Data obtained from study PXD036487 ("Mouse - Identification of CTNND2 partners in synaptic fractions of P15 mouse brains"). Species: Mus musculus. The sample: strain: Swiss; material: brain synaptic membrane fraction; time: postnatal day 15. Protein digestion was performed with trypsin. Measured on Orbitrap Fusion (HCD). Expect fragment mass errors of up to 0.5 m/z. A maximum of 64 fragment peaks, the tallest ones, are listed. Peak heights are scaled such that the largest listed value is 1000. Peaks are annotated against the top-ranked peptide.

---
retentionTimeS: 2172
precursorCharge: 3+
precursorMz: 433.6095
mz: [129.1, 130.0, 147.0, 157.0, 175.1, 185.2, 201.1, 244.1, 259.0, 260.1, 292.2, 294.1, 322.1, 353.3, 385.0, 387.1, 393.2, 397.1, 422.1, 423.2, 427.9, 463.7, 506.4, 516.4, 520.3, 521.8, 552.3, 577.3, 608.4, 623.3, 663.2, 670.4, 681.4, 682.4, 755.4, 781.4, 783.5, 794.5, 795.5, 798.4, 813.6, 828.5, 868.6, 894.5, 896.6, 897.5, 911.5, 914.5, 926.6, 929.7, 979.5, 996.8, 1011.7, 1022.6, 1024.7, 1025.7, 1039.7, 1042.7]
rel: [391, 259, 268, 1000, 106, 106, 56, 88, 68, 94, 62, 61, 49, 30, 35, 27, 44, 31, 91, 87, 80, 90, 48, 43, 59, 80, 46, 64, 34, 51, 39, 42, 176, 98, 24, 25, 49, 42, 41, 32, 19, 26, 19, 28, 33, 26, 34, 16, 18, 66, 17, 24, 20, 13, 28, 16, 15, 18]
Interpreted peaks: 147.0 = y(1) | 260.1 = y(2) | 828.5 = y(7) | 929.7 = y(8) | 1042.7 = y(9) | 521.8 = y(9)++ | 926.6 = b(8) | 463.7 = b(8)++ | 1039.7 = b(9) | 520.3 = b(9)++ | 794.5 = b(7)-NH3 | 129.1 = y(1)-H2O or b(2)++ | 427.9 = precursor-H2O+++
Best candidate: KQLTALRDLIK
How sure: firm
Monoisotopic mass: 1297.8082 Da
Precursor mass error: -1.2 ppm
Share of listed intensity explained: 27%
Cleavages seen: 6 of 10
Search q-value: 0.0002
Protein: Arf-GAP with SH3 domain, ANK repeat and PH domain-containing protein 1 (Asap1, Q9QWY8)
Residues whose order the peaks leave open: K1-Q2, A5-D8